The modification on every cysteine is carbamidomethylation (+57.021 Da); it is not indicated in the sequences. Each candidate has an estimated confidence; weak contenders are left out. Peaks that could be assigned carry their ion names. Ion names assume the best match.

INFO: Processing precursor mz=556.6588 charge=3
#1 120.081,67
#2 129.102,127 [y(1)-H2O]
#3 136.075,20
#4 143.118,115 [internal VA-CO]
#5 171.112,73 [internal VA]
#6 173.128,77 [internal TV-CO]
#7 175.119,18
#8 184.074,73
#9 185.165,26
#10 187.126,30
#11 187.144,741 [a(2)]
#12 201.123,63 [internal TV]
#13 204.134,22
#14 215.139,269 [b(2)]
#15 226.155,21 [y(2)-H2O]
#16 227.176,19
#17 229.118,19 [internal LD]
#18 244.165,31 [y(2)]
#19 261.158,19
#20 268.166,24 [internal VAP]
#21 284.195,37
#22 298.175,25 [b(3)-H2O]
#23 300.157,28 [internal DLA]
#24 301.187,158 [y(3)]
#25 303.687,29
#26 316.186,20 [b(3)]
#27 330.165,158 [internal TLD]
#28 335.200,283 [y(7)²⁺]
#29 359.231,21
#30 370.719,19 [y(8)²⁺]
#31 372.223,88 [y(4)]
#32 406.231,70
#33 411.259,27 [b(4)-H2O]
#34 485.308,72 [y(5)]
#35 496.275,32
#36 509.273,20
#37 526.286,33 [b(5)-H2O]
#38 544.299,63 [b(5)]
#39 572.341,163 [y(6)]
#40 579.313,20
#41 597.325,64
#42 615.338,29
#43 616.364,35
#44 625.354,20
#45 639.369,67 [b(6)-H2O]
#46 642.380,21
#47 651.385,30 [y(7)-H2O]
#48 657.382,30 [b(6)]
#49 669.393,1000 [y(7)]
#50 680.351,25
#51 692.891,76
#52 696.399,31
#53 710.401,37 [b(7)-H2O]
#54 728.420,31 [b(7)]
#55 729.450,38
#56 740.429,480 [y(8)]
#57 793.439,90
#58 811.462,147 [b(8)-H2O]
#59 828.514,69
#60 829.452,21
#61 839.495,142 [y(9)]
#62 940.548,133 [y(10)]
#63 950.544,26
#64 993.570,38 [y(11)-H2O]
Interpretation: TLTLDLATVAPSLAGPK [very strong]
PTMs: none
Formula: C75H130N18O24
Theoretical neutral mass: 1666.9505 Da
Observed mass: 1666.955 Da

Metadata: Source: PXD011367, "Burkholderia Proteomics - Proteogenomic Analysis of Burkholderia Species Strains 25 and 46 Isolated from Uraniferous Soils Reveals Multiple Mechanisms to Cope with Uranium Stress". Sample: Burkholderia sp. H5.7(2011). Sample details: strain: SRS-46; genome: SAMN08567954; material: cells; treatment: uranyl nitrate; dose: 1000 µM uranium; time: 1 day; medium: 4 M medium with 0.04% yeast extract. Digestion protease: trypsin. Analysis was carried out on Q Exactive.